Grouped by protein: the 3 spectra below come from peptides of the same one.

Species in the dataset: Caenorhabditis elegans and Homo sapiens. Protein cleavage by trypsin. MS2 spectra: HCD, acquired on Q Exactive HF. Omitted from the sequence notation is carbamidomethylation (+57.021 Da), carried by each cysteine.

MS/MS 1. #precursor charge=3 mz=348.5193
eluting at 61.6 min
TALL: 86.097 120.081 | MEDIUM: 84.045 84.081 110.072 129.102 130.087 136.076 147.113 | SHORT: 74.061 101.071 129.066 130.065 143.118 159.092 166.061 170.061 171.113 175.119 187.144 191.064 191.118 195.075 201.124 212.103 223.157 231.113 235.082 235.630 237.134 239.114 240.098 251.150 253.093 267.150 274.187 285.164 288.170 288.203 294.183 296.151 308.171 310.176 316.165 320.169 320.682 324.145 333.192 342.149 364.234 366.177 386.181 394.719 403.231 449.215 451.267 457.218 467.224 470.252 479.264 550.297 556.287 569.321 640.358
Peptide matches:
#1 QQFAVHWK (prob. 0.99)
Fragment matches: y(1) (147.113); y(1)^2 (74.061); y(2) (333.192); y(3) (470.252); y(3)^2 (235.630); y(4) (569.321); y(4)^2 (285.164); y(5) (640.358); y(5)^2 (320.682); y(1)-H2O (129.102); y(1)-NH3 (130.087); y(2)-NH3 (316.165); b(2)-H2O (239.114); b(2)-NH3 (240.098); b(3)-H2O (386.181); b(4)-H2O (457.218); b(5)-H2O (556.287); a(1) (101.071); internal AV-CO (143.118); internal AV (171.113); internal VH (237.134); internal HW-CO (296.151); internal AVH (308.171); internal HW (324.145); Imm-Q-NH3 (84.045); Imm-K-NH3 (84.081); Imm-H (110.072); Imm-F (120.081); Imm-W (159.092)

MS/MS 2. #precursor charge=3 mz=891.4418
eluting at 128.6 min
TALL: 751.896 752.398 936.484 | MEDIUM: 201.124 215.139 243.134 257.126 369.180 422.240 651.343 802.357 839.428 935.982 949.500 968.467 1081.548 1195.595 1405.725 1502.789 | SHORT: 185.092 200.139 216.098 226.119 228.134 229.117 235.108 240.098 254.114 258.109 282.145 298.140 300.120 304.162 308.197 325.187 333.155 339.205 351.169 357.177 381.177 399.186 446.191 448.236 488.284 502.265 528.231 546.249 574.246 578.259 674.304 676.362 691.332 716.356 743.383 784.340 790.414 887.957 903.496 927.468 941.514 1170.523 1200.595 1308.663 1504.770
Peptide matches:
#1 EVSTEQQPPSSPPLNLESTYALER (prob. 0.99)
Fragment matches: y(2) (304.162); y(4) (488.284); y(5) (651.343); y(6) (752.398); y(7) (839.428); y(8) (968.467); y(9) (1081.548); y(10) (1195.595); y(11) (1308.663); y(12) (1405.725); y(13) (1502.789); y(13)^2 (751.896); y(17)^2 (935.982); b(2) (229.117); b(5) (546.249); b(6) (674.304); b(7) (802.357); b(11) (1170.523); y(13)-NH3^2 (743.383); y(17)-NH3^2 (927.468); b(3)-H2O (298.140); b(4)-H2O (399.186); b(5)-H2O (528.231); b(7)-H2O (784.340); a(2) (201.124); internal PS (185.092); internal LN-CO (200.139); internal LE-CO (215.139); internal QP (226.119); internal LN (228.134); internal YA (235.108); internal EQ-H2O (240.098); internal LE (243.134); internal QQ (257.126); internal EQ (258.109); internal PPS (282.145); internal PPL (308.197); internal PLN (325.187); internal NLE (357.177); internal PPLN (422.240); internal STEQ (446.191); y(17)^2+i (936.484)

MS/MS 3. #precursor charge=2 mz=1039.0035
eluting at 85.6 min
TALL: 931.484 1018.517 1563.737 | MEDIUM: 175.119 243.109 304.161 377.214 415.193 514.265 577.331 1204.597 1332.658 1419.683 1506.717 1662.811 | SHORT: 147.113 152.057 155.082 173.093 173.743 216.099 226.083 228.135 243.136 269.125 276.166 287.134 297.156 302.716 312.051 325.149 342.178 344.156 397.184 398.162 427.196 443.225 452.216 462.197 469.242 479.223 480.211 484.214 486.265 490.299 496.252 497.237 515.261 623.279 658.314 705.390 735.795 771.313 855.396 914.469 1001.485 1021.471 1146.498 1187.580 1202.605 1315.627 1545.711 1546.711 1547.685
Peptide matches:
#1 ATNQVGSSQWSPEQSITTR (prob. 0.99)
Fragment matches: y(1) (175.119); y(2) (276.166); y(3) (377.214); y(4) (490.299); y(5) (577.331); y(6) (705.390); y(8) (931.484); y(9) (1018.517); y(10) (1204.597); y(11) (1332.658); y(12) (1419.683); y(13) (1506.717); y(14) (1563.737); y(15) (1662.811); b(2) (173.093); b(3) (287.134); b(4) (415.193); b(5) (514.265); b(7) (658.314); y(9)-NH3 (1001.485); y(10)-NH3 (1187.580); y(11)-NH3 (1315.627); y(14)-NH3 (1546.711); b(2)-H2O (155.082); b(3)-H2O (269.125); b(4)-H2O (397.184); b(4)-NH3 (398.162); b(5)-H2O (496.252); b(5)-NH3 (497.237); b(9)-H2O (855.396); a(5) (486.265); internal TN (216.099); internal QV (228.135); internal NQ (243.109); internal NQV (342.178); internal TNQ (344.156); internal TNQV (443.225)

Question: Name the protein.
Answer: Fibronectin type-III domain-containing protein (let-805, Q9UB28, Caenorhabditis elegans).